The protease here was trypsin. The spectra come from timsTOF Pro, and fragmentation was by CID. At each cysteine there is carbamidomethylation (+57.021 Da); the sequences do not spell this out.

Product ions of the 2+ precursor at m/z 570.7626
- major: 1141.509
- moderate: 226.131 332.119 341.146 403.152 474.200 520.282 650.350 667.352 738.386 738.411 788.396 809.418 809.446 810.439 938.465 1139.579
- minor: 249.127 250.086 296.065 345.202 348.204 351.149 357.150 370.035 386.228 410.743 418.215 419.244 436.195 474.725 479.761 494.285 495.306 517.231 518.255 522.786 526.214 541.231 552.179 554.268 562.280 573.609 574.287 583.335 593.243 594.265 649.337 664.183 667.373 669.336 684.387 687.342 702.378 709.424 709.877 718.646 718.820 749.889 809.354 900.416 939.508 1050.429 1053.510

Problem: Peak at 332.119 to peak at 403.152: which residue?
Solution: The match is alanine (A): gap 71.033, residue mass 71.037.

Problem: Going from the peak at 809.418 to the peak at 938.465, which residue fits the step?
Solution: A residue mass of 129.043, that of glutamate (E), matches the observed gap of 129.047.

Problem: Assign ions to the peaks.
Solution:
- y5+, 520.282
- y6+ +F, 667.352
- y7+ +A, 738.386
- y8+ +A, 809.418
- y9+ +E, 938.465
- y10+ +D, 1053.510
- b3+ +SDE, 332.119
- b4+ +A, 403.152
- y6-H2O+, 649.337
- y10-H2O++, 518.255

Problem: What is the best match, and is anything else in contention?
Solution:
1. SDEAAFTASNK	firm

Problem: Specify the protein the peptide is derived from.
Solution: Protein NTM1-like 9 (NTL9, F4JN35), residues 169 to 179; number of other genes with the same peptide: 1.

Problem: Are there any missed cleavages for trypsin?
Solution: None were missed.